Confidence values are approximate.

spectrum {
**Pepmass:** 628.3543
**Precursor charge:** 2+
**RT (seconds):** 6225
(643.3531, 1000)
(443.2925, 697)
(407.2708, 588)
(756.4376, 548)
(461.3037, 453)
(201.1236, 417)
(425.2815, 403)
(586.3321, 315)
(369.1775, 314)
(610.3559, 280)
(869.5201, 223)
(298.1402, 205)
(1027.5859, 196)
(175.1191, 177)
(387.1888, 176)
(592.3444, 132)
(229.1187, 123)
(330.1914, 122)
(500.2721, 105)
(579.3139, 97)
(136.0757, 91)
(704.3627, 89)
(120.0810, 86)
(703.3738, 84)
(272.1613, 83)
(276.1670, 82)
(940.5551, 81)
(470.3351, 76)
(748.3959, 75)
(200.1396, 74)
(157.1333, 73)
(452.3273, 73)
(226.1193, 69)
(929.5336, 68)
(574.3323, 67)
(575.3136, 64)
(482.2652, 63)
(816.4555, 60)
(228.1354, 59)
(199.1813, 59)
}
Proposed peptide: DISALLGPAVSGR (confidence 0.99)
Molecular formula: C54H94N16O18
Mass error: +0.7 ppm
Explained intensity: 51%
Bonds covered: 7 of 12
Protein match: Purine nucleoside phosphorylase Rv2149c (Rv2149c, P9WKD5)
Residues: 158-170
Species: Mycobacterium tuberculosis
Precursor neutral mass: 1254.694 Da
Stretches of unproven order: D1-I2, P8-G12
What each peak is:
175.12 y(1)
201.12 a(2)
226.12 GPA internal
229.12 b(2)
272.16 ISA internal
298.14 b(3)-H2O
369.18 b(4)-H2O
387.19 b(4)
482.27 b(5)-H2O
500.27 b(5)
586.33 y(6)
643.35 y(7)
756.44 y(8)
869.52 y(9)
940.56 y(10)
1027.59 y(11)

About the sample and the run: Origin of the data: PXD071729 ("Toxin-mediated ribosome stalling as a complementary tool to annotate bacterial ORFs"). The sample derives from Mycobacterium tuberculosis H37Rv. Protein digestion was performed with trypsin. Spectra from Orbitrap Eclipse.